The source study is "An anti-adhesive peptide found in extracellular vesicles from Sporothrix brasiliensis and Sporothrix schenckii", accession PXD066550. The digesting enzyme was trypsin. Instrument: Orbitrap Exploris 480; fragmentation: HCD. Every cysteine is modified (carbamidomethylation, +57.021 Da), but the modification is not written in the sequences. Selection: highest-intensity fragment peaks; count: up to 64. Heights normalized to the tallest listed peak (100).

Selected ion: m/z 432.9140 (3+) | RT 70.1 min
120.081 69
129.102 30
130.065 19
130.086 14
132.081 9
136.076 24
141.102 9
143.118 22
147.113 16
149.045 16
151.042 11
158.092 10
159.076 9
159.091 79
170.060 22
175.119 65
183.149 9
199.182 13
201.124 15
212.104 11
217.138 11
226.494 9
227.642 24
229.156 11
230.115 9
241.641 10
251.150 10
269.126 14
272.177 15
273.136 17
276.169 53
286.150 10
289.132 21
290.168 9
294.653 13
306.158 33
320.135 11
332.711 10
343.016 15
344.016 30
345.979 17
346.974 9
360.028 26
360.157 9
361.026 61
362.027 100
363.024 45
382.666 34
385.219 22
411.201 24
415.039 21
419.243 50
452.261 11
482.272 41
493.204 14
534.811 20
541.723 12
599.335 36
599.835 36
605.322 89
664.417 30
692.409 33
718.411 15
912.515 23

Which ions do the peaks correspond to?
y1 +R = 175.119, y2 +M = 306.158, y3 +I = 419.243, y4 +W = 605.322, y5 +I = 718.411, y7 +PP = 912.515, y8++ +R = 534.811, y9++ +E = 599.335, b3 +VER = 385.219, b4 +P = 482.272, b4++ = 241.641, b5++ +P = 290.168, b6 +I = 692.409, y1-NH3 = 158.092, y2-NH3 = 289.132, y4-NH3++ = 294.653, a2 = 201.124, a6 = 664.417, imm W = 159.091, y9++ isotope = 599.835

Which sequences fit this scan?
VERPPIWIMR
ID confidence: confident

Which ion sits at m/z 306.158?
The ion y2 gives the peak at m/z 306.158; it corresponds to the last 2 residues (MR), charge 1+.